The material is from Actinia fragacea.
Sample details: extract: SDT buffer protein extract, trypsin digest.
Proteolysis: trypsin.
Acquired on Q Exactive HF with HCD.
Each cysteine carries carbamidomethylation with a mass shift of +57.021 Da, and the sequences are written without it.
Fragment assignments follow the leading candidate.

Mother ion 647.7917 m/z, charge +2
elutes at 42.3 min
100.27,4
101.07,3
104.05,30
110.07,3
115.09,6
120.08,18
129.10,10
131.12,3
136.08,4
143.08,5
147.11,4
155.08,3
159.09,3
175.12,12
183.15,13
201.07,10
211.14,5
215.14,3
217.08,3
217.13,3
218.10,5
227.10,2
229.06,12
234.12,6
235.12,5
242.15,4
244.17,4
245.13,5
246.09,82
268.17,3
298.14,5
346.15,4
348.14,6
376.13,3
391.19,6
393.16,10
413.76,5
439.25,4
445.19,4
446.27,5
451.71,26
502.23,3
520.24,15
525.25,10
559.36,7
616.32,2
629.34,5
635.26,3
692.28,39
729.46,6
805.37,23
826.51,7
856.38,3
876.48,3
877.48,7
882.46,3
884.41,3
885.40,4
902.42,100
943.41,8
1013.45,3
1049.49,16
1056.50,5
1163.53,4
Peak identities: {"y1": 175.12, "y3": 391.19, "y4": 520.24, "y5": 635.26, "y6": 692.28, "y7": 805.37, "y8": 902.42, "y8(2+)": 451.71, "y9": 1049.49, "y9(2+)": 525.25, "y10": 1163.53, "b2": 246.09, "b3": 393.16, "y4-H2O": 502.23, "y8-H2O": 884.41, "y8-NH3": 885.40, "b2-NH3": 229.06, "b3-NH3": 376.13, "a2": 218.10, "internal PI-CO": 183.15, "internal PI": 211.14, "internal ES": 217.08, "internal FP-CO": 217.13, "internal FP": 245.13, "internal PIG": 268.17, "immonium M": 104.05, "immonium F": 120.08}
Potential peptides:
1. MNFPIGDESER [very high, 99%]
Mass error: +2.2 ppm | Intensity explained: 72% | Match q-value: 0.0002 | From protein: fumarate hydratase (LOC116294387, A0A6P8HN98) | Order not fixed by the main ion series: S9-E10